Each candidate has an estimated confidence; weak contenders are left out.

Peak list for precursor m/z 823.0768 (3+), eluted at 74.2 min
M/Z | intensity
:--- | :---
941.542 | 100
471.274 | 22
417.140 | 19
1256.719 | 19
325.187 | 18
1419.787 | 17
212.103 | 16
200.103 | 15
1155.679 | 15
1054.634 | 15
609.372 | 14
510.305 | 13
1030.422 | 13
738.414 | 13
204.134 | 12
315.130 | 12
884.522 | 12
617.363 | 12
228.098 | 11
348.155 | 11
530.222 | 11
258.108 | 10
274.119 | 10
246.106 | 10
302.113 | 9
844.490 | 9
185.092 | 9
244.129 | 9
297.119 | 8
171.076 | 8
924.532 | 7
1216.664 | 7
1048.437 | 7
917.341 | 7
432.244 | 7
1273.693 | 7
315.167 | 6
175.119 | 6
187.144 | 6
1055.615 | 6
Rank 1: SGTSWDDWLYTTLPNLK(+57.02)VEGK
How sure: probable, 85%
Molecular formula: C112H167N27O36
Theoretical neutral mass: 2466.2067 Da
Precursor error: +0.8 ppm
Explained intensity: 77%
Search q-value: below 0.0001
From protein: Flavodoxin-like domain-containing protein (PTTT1_LOCUS35102, A0A8J9X989)
Protein's organism: Phaeodactylum tricornutum
Precursor neutral mass: 2466.209 Da
Explained peaks: 204.134 (y2), 212.103 (internal PN), 228.098 (b3-H2O), 246.106 (b3), 274.119 (internal SW), 302.113 (internal WD), 315.130 (b4-H2O), 315.167 (y3-H2O), 325.187 (internal LPN), 417.140 (internal WDD), 432.244 (y4), 471.274 (y8^2), 510.305 (internal PNLK(+57.02)), 530.222 (internal DDWL), 609.372 (internal PNLK(+57.02)V), 617.363 (y5), 738.414 (internal PNLK(+57.02)VE), 844.490 (y7), 917.341 (b8-H2O), 941.542 (y8), 1030.422 (b9-H2O), 1048.437 (b9), 1054.634 (y9), 1155.679 (y10), 1256.719 (y11), 1419.787 (y12)

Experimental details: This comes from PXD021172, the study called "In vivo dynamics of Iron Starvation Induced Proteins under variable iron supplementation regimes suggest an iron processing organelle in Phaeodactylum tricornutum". Taxon: Phaeodactylum tricornutum. Sample details: material: cells. Protein cleavage by trypsin. Source instrument: Q Exactive Plus.